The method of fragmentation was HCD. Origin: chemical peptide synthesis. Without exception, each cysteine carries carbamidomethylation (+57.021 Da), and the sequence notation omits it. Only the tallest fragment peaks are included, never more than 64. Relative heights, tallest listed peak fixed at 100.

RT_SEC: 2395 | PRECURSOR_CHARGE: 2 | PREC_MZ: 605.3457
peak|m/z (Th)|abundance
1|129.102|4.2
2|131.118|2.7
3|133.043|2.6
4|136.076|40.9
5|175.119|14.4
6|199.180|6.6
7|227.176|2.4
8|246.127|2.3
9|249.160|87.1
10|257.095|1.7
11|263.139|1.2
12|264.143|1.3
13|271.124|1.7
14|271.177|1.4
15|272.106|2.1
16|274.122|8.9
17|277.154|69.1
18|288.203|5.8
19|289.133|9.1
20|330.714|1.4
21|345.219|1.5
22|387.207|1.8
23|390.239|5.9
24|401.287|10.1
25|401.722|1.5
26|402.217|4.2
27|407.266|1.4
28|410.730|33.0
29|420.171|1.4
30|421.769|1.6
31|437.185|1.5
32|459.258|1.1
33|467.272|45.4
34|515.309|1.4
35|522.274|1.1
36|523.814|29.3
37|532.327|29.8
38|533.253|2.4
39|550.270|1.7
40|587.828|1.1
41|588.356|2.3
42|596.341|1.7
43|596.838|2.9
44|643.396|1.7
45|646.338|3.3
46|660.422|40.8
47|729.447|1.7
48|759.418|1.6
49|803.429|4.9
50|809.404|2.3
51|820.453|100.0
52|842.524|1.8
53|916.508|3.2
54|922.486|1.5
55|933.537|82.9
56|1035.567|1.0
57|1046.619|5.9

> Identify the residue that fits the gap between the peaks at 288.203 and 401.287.
Observed 113.084, residue mass 113.084, matched to leucine or isoleucine (L/I).

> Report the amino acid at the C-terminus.
Arginine, R.

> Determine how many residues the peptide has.
It contains 9 residues.

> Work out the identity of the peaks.
133.043 [immonium C(cam)], 136.076 [immonium Y], 175.119 [y1], 199.180 [int(LI-CO)], 227.176 [int(LI)], 246.127 [int(IC-CO)], 249.160 [a2], 271.177 [y2-NH3], 274.122 [int(IC)], 277.154 [b2], 288.203 [y2], 289.133 [int(CK)], 330.714 [y5(2+)], 387.207 [int(LIC)], 390.239 [b3], 401.287 [y3], 402.217 [y6-NH3(2+)], 410.730 [y6(2+)], 420.171 [int(CKM)], 467.272 [y7(2+)], 522.274 [a4], 523.814 [y8(2+)], 532.327 [y4], 533.253 [int(ICKM)], 550.270 [b4], 596.341 [precursor-H2O(2+)], 596.838 [precursor-NH3(2+)], 643.396 [y5-NH3], 660.422 [y5], 803.429 [y6-NH3], 809.404 [b6], 820.453 [y6], 916.508 [y7-NH3], 922.486 [b7], 933.537 [y7], 1035.567 [b8], 1046.619 [y8]

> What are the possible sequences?
YLICKMLLR
Probability correct: 99%

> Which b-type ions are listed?
b2, b3, b4, b6, b7 and b8.

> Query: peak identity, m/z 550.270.
That's b4 at m/z 550.270, in other words the first 4 residues (YLIC), charge 1+.

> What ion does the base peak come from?
The peak at m/z 820.453 is the ion y6, which here means the last 6 residues (CKMLLR), charge 1+.

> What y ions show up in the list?
y1, y2, y3, y4, y5, y6, y7 and y8.